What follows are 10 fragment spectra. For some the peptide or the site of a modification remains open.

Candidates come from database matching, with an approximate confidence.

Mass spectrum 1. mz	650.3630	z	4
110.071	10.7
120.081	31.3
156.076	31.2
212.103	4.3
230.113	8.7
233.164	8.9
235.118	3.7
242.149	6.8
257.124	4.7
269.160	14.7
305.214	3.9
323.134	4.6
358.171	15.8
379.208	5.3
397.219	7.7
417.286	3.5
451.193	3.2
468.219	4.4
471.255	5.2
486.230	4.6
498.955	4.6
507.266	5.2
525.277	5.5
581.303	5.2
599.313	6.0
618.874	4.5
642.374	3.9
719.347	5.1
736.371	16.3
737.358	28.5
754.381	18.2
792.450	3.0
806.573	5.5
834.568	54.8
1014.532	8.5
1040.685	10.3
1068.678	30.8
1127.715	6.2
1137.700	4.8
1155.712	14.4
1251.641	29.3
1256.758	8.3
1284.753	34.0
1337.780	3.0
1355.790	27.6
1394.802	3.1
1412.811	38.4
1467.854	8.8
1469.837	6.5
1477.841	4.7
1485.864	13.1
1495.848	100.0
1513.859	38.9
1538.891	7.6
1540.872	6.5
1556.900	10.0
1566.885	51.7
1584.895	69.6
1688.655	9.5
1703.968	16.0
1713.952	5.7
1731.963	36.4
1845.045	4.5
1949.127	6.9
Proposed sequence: (tmtpro)-PK(tmtpro)PHSEAGTAFIQTQQLH
Confidence in the match: 99%
Formula: C104[13C]14H186N28[15N]4O33
Precursor mass error: +0.7 ppm
Intensity explained: 86%
Protein's organism: Mus musculus
Identified fragments: 1495.85 is b9-18, 1584.90 is b10, 834.57 is b2, 1566.89 is b10-18, 1513.86 is b9, 1412.81 is b8, 1731.96 is b11, 1284.75 is b6, 120.08 is F immonium, 156.08 is y1, 1068.68 is b4, 737.36 is y6-17, 1355.79 is b7, 754.38 is y6, 736.37 is y6-18, 1703.97 is a11, 358.17 is int. QTQ, 269.16 is y2, 1155.71 is b5, 1485.86 is a9, 110.07 is H immonium, 1040.69 is a4, 1556.90 is a10, 230.11 is int. QT, 1014.53 is y8, 1256.76 is a6, 397.22 is y3, 242.15 is int. IQ, 1127.72 is a5, 1713.95 is b11-18, 525.28 is y4, 806.57 is a2, 379.21 is y3-18, 507.27 is y4-18, 471.26 is int. IQTQ, 1137.70 is b5-18, 257.12 is int. QQ, 486.23 is int. QTQQ, 1845.05 is b12, 212.10 is int. QT-18, 305.21 is cleaved tag, 235.12 is int. PH, 451.19 is int. PHSE, 1394.80 is b8-18, 1337.78 is b7-18

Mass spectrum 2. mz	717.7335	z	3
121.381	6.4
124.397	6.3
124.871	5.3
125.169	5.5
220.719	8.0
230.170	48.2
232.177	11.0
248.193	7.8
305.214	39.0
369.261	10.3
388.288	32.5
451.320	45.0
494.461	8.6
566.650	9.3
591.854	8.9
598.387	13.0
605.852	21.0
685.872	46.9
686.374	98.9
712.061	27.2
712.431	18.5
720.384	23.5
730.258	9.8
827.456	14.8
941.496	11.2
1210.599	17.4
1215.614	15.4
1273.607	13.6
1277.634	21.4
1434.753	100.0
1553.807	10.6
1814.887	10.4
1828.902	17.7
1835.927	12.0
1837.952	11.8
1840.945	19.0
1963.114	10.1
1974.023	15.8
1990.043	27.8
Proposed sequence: (tmtpro)-K(tmtpro)SEQENN(deam)NFK(tmtpro)
Confidence in the match: 98%
Formula: C75[13C]21H154N18[15N]6O30
Precursor mass error: -0.1 ppm
Intensity explained: 28%
Protein's organism: Mus musculus
Identified fragments: 451.32 is y1, 305.21 is cleaved tag, 712.06 is parent-17^3, 720.38 is b7^2, 605.85 is b5^2, 712.43 is y3, 827.46 is y4, 598.39 is y2, 941.50 is y5, 1553.81 is b8, 369.26 is b1^2

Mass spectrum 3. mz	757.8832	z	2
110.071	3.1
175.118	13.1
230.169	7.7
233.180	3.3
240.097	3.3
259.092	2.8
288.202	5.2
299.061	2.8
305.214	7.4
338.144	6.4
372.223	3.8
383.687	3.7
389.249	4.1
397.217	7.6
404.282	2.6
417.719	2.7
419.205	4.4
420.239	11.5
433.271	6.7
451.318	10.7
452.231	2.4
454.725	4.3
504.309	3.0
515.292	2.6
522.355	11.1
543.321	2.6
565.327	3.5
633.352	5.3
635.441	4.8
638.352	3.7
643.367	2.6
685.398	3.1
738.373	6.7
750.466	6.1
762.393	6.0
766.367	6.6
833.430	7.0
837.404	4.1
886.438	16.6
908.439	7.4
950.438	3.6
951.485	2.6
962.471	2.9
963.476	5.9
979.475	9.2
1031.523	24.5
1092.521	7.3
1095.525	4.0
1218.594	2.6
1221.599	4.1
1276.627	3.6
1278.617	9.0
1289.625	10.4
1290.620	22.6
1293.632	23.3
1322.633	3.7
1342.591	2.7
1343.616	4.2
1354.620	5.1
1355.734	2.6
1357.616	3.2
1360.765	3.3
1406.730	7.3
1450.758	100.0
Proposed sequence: (tmtpro)-DQW(diox)AAAM(ox)TLR
Confidence in the match: 90%
Formula: C58[13C]7H104N16[15N]2O21S
Precursor mass error: -0.1 ppm
Intensity explained: 25%
Protein's organism: Mus musculus
Identified fragments: 1031.52 is y9-64, 175.12 is y1, 420.24 is b1, 979.48 is b6, 305.21 is cleaved tag, 908.44 is b5, 738.37 is a3, 766.37 is b3, 288.20 is y2, 837.40 is b4, 389.25 is y3, 1095.53 is y9, 372.22 is y3-17, 1322.63 is b9-18, 950.44 is y8-17, 685.40 is y7-64, 951.49 is a6, 543.32 is y5-64

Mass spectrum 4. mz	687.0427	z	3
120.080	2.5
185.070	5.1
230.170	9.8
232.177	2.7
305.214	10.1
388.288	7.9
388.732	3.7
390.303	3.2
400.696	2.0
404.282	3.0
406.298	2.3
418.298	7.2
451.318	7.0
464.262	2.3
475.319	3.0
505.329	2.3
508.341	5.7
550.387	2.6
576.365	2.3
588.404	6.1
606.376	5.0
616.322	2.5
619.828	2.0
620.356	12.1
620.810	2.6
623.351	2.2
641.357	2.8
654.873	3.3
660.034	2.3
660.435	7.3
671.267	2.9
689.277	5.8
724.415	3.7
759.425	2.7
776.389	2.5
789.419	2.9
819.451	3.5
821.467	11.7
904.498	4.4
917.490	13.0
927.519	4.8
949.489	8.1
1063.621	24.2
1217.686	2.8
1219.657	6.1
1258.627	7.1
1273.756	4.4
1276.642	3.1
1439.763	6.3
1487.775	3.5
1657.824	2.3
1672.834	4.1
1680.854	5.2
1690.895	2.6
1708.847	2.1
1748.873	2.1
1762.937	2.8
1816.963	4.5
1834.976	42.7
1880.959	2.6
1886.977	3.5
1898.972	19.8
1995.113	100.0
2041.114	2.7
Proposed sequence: (tmtpro)-ISN(deam)RPAFM(ox)PSEGK(tmtpro)
Confidence in the match: 98%
Formula: C78[13C]14H149N19[15N]4O27S
Precursor mass error: -0.1 ppm
Intensity explained: 23%
Protein's organism: Mus musculus
Identified fragments: 620.36 is b3, 821.47 is y5, 305.21 is cleaved tag, 418.30 is b1, 451.32 is y1, 1439.76 is y10, 1219.66 is y9-64, 508.34 is y2, 927.52 is b6-17, 904.50 is y6-64, 388.73 is b4^2, 724.42 is y4, 1487.78 is b11-64, 390.30 is a1, 759.43 is b4-17, 776.39 is b11^2, 120.08 is F immonium, 464.26 is b6-17^2, 505.33 is b2, 619.83 is b8^2

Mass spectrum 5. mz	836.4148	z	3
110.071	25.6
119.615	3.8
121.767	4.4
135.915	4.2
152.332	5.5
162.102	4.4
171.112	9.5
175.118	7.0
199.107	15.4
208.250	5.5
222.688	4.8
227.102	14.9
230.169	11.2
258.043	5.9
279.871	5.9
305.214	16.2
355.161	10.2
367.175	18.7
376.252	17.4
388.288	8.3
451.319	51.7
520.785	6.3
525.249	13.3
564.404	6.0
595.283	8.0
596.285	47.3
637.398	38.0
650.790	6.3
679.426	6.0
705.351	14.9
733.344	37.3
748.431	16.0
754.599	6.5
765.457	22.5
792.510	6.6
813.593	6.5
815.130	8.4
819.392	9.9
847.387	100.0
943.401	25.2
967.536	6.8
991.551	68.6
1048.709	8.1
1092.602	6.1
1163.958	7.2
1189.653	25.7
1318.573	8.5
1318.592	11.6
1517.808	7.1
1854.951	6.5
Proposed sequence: [+304.2071]-AC[+45.9877]AHNPTGTDPTPEQWK[+304.2071]
Confidence in the match: 90%
Protein's organism: Mus musculus
Identified fragments: 847.39 is b5, 991.55 is y5, 451.32 is y1, 596.29 is b3, 637.40 is y2, 733.34 is b4, 1189.65 is y7, 110.07 is H immonium, 765.46 is y3, 367.18 is b4^2, 376.25 is b1, 305.21 is cleaved tag, 748.43 is y3-17, 199.11 is int. PT, 227.10 is int. PE, 705.35 is a4, 525.25 is b2, 1318.59 is b10, 355.16 is int. PEQ, 819.39 is a5, 171.11 is int. PT-28, 650.79 is b10-18^2, 1092.60 is y6

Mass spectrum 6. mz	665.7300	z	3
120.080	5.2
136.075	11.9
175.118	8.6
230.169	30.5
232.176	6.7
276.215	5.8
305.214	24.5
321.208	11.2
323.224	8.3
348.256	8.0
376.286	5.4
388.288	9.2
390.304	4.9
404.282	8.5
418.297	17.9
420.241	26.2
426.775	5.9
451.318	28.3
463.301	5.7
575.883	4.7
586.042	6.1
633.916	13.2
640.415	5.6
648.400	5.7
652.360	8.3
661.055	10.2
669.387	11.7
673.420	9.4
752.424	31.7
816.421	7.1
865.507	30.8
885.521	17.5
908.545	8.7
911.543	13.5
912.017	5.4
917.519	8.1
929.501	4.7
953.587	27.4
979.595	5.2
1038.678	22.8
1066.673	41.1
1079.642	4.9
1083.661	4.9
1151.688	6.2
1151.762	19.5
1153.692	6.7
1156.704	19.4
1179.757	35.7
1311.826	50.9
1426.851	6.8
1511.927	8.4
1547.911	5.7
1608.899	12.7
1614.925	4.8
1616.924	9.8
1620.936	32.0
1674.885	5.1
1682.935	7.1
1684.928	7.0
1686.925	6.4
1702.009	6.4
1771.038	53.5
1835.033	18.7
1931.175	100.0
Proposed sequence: (tmtpro)-DK(tmtpro)TIIM(ox)W(diox)K(tmtpro)
Confidence in the match: 90%
Formula: C72[13C]21H154N14[15N]6O24S
Precursor mass error: -0.5 ppm
Intensity explained: 34%
Protein's organism: Mus musculus
Identified fragments: 1066.67 is b4, 1179.76 is b5, 752.42 is y3-64, 865.51 is y4-64, 451.32 is y1, 953.59 is b3, 420.24 is b1, 305.21 is cleaved tag, 1038.68 is a4, 1151.76 is a5, 669.39 is y2, 652.36 is y2-17, 816.42 is y3, 426.78 is b2^2, 1079.64 is y6-64, 929.50 is y4

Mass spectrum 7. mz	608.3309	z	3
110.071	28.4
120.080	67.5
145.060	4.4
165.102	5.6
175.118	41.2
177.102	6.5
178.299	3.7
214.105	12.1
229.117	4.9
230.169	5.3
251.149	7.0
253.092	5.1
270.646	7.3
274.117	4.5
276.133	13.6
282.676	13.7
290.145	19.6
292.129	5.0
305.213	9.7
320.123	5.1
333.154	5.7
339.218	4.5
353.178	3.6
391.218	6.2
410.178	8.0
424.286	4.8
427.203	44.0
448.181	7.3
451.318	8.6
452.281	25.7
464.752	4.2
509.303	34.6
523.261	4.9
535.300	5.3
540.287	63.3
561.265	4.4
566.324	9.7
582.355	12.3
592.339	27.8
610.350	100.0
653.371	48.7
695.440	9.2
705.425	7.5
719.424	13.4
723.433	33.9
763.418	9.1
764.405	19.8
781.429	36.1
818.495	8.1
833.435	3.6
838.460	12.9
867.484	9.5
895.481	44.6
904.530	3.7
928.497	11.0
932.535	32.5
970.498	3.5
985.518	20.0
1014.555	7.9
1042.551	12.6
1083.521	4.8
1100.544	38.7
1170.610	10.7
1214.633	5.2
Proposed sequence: (tmtpro)-FGTLN(deam)GFQILHDR
Confidence in the match: 99%
Formula: C77[13C]7H128N20[15N]2O23
Precursor mass error: +0.6 ppm
Intensity explained: 85%
Identified fragments: 610.35 is b3, 120.08 is F immonium, 540.29 is y4, 653.37 is y5, 895.48 is b6, 427.20 is y3, 175.12 is y1, 1100.54 is y9, 781.43 is y6, 509.30 is b2, 723.43 is b4, 110.07 is H immonium, 592.34 is b3-18, 452.28 is b1, 985.52 is y8, 764.41 is y6-17, 290.15 is y2, 276.13 is int. FQ, 838.46 is b5, 1042.55 is b7, 582.36 is a3, 214.11 is y3^2, 928.50 is y7, 1170.61 is b8, 305.21 is cleaved tag, 867.48 is a6, 695.44 is a4, 763.42 is y6-18, 410.18 is y3-17, 1014.56 is a7, 705.43 is b4-18, 448.18 is int. N(deam)GFQ, 270.65 is y4^2, 251.15 is int. LH, 391.22 is y6^2, 333.15 is int. GFQ, 320.12 is int. N(deam)GF, 253.09 is int. HD, 523.26 is y4-17, 229.12 is int. LN(deam), 424.29 is a1, 1083.52 is y9-17, 464.75 is y7^2

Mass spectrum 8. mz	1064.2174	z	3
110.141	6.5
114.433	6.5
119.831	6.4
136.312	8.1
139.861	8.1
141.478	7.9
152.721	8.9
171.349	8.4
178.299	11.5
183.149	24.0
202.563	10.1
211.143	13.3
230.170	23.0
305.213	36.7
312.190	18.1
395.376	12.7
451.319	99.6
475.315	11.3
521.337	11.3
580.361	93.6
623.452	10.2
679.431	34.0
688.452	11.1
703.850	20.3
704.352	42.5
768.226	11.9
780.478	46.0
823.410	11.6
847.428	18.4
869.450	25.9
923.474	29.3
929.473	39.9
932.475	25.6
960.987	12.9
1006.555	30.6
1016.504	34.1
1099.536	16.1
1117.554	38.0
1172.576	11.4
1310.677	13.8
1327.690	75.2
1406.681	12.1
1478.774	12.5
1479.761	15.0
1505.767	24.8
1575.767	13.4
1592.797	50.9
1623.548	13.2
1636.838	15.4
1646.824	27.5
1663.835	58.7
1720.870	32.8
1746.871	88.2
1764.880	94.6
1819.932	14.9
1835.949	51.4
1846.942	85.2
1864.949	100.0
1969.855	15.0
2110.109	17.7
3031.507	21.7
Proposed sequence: [+304.2071]-ETSRPNW[+31.9898]AQVSATVPITSC[+45.9877]TVEK[+304.2071]
Confidence in the match: 35%
Identified fragments: 451.32 is y1, 1764.88 is b13, 580.36 is y2, 1746.87 is b13-18, 1327.69 is y9, 1663.84 is b12, 1592.80 is b11, 780.48 is y4, 929.47 is y5, 1117.55 is y7, 305.21 is cleaved tag, 1016.50 is y6, 679.43 is y3, 923.47 is b14-18^2, 932.48 is b14^2, 1505.77 is b10, 183.15 is int. PI-28, 703.85 is b9^2, 312.19 is int. PIT, 1099.54 is y7-18, 1575.77 is b11-17, 211.14 is int. PI, 823.41 is b12-18^2

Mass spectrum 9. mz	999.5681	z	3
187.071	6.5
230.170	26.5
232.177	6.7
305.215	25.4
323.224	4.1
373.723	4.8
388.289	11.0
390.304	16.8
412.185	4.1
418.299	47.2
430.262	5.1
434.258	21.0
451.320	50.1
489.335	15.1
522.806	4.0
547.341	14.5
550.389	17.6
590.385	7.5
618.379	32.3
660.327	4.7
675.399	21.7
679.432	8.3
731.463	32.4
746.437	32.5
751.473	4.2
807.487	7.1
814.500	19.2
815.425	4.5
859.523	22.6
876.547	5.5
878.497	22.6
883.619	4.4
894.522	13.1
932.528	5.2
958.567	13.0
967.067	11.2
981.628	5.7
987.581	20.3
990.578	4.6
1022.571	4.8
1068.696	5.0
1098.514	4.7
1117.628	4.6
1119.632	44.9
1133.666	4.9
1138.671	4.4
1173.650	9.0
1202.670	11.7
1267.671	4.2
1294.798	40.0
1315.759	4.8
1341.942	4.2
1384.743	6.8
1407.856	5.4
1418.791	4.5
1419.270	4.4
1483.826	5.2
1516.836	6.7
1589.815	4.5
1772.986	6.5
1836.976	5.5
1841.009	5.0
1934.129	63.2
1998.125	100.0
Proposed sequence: (tmtpro)-ELQALQGEGETQLPEGQK(tmtpro)K(tmtpro) via the M+1 peak
Confidence in the match: 98%
Formula: C112[13C]21H222N28[15N]6O42
Intensity explained: 29%
Protein's organism: Mus musculus
Identified fragments: 451.32 is y1, 1294.80 is y6, 746.44 is b4, 305.22 is cleaved tag, 859.52 is b5, 675.40 is b3, 434.26 is b1, 987.58 is b6, 547.34 is b2, 1173.65 is b8, 1068.70 is y4, 883.62 is y2, 412.19 is int. PEGQ

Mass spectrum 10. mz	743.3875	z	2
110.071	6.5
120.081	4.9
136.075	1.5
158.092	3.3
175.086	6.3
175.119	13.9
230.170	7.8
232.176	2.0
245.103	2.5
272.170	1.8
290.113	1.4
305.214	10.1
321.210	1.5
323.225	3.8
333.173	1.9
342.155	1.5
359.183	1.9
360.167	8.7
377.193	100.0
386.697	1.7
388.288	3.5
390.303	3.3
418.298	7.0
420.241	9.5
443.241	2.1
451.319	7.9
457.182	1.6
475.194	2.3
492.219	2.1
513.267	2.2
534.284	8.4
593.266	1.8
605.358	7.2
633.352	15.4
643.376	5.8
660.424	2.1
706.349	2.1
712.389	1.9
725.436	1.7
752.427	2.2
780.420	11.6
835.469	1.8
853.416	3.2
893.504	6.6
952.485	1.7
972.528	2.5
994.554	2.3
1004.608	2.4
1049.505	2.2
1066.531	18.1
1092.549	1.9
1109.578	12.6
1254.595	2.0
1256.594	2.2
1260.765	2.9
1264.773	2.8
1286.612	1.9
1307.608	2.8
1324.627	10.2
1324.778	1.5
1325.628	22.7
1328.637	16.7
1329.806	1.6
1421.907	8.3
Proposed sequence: (tmtpro)-DNVFLTDW(ox)R
Confidence in the match: 90%
Formula: C61[13C]7H101N15[15N]2O20
Precursor mass error: +1.4 ppm
Intensity explained: 61%
Protein's organism: Mus musculus
Identified fragments: 377.19 is y2, 1066.53 is y8, 633.35 is b3, 175.12 is y1, 1109.58 is b7, 780.42 is b4, 305.21 is cleaved tag, 420.24 is b1, 360.17 is y2-17, 534.28 is b2, 605.36 is a3, 893.50 is b5, 120.08 is F immonium, 158.09 is y1-17, 853.42 is y6, 994.55 is b6, 475.19 is y3-17, 1049.51 is y8-17, 752.43 is a4, 706.35 is y5, 492.22 is y3, 359.18 is y2-18, 1092.55 is b7-17, 593.27 is y4, 952.49 is y7

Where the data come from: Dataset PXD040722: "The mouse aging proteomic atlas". organism=Mus musculus. The proteins had been digested by trypsin. Acquired on Orbitrap Fusion Lumos.